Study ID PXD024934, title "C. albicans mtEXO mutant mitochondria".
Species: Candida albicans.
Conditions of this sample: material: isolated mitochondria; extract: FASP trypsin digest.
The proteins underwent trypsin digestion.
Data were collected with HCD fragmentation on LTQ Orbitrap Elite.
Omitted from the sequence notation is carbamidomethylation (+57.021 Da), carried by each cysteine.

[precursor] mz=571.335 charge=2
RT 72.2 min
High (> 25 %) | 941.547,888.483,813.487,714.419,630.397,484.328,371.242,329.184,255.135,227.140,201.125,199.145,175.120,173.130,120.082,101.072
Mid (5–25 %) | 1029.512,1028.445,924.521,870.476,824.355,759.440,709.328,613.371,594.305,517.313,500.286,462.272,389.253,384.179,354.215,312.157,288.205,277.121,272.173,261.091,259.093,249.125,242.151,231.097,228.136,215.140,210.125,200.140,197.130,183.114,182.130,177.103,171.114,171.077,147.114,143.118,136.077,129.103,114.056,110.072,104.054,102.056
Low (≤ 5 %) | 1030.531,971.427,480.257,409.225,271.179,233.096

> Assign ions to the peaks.
175.120  y1 +R
371.242  y3 +PV
484.328  y4 +L
613.371  y5 +E
714.419  y6 +T
813.487  y7 +V
941.547  y8 +Q
201.125  b2 +SI
329.184  b3 +Q
354.215  y3-NH3
924.521  y8-NH3
462.272  y8-H2O²⁺
183.114  b2-H2O
312.157  b3-NH3
173.130  a2
197.130  int PV
200.140  int QV-CO
228.136  int QV
231.097  int TE
242.151  int IQ
101.072  immonium Q
102.056  immonium E

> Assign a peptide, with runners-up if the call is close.
SIQVTELPVR
Assignment confidence: near certain
Likely also present: LGFDDNASFR, charge 2, m/z 571.27; its peaks: b2 171.114, y3 409.225, y4 480.257, y5 594.305, y6 709.328, y7 824.355, y8 971.427, y9 1028.445